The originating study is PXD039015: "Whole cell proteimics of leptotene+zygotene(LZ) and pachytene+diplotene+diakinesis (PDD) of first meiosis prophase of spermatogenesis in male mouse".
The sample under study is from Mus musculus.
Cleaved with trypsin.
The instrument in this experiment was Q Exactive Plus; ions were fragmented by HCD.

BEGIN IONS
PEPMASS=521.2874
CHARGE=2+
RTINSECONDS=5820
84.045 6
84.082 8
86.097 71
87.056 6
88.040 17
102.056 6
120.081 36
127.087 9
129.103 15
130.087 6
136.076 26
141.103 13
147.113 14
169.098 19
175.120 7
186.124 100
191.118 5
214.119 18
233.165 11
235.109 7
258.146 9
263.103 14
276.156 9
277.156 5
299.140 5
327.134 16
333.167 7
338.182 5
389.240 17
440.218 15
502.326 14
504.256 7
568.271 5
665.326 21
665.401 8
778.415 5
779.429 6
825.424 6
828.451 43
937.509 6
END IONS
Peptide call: NVYYLLEK 99%
Formula: C50H76N10O14
Monoisotopic mass: 1040.5542 Da
Mass error: +5.8 ppm
Explained intensity: 66%
Residues whose order the peaks leave open: N1-V2
Fragment ions: y1 +K (147.113); y2 +E (276.156); y3 +L (389.240); y4 +L (502.326); y6 +YY (828.451); b2 +NV (214.119); y1-H2O (129.103); y1-NH3 (130.087); y2-H2O (258.146); a1 (87.056); a2 (186.124); YL internal (277.156); YY-CO internal (299.140); YY internal (327.134); YYL internal (440.218); E-H2O immonium (84.045); K-NH3 immonium (84.082); L/I immonium (86.097); E immonium (102.056); Y immonium (136.076)